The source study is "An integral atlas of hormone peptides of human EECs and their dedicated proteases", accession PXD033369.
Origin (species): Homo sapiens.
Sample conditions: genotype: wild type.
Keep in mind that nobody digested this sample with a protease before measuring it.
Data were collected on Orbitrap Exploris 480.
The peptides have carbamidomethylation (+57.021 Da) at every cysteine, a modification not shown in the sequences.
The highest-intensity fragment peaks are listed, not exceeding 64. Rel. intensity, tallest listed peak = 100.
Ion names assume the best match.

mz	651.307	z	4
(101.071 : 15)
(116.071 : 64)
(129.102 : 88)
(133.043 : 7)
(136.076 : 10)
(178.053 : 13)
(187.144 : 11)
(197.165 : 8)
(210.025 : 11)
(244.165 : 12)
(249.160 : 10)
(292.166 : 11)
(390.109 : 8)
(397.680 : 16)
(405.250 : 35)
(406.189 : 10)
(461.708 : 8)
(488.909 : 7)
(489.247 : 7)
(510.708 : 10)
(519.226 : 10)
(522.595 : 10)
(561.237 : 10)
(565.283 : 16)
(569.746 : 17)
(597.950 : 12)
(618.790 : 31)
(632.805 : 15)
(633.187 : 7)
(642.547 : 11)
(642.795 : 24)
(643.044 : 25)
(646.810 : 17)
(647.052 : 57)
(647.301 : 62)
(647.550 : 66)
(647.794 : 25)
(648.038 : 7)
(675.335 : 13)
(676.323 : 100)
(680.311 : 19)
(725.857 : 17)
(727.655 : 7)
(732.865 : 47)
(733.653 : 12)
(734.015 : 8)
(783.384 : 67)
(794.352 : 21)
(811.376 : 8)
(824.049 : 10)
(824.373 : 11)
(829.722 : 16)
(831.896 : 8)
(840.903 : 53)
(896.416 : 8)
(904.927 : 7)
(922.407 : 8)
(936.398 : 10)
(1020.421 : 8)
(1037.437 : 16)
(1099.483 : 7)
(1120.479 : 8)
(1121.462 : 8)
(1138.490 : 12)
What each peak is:
mz,ion
116.071,y1
244.165,y2
519.226,y4
936.398,y7
632.805,y10²⁺
676.323,y11²⁺
732.865,y12²⁺
488.909,y12³⁺
783.384,y13²⁺
522.595,y13³⁺
840.903,y14²⁺
904.927,y15²⁺
1099.483,y18²⁺
292.166,b2
405.250,b3
565.283,b4
680.311,b5
794.352,b6
397.680,b6²⁺
922.407,b7
461.708,b7²⁺
1037.437,b8
1138.490,b9
569.746,b9²⁺
829.722,b20³⁺
831.896,y14-H2O²⁺
896.416,y15-NH3²⁺
1020.421,b8-NH3
510.708,b8-NH3²⁺
1120.479,b9-H2O
1121.462,b9-NH3
561.237,b9-NH3²⁺
647.052,p-NH3⁴⁺
390.109,internal-CDN
101.071,immonium Q
133.043,immonium C(cam)
136.076,immonium Y
489.247,y12³⁺+i
647.301,p-NH3⁴⁺+i
647.550,p-NH3⁴⁺+2i
Putative peptide: KYICDNQDTISSKLKECCDKP 99%
Mods: only the fixed ones
Formula: C107H176N30O39S3
Monoisotopic mass: 2601.1873 Da
Share of listed intensity explained: 69%
Bonds covered: 14 of 20
Order taken from the database: K1-Y2, S12-L14, K15-C17, C18-D19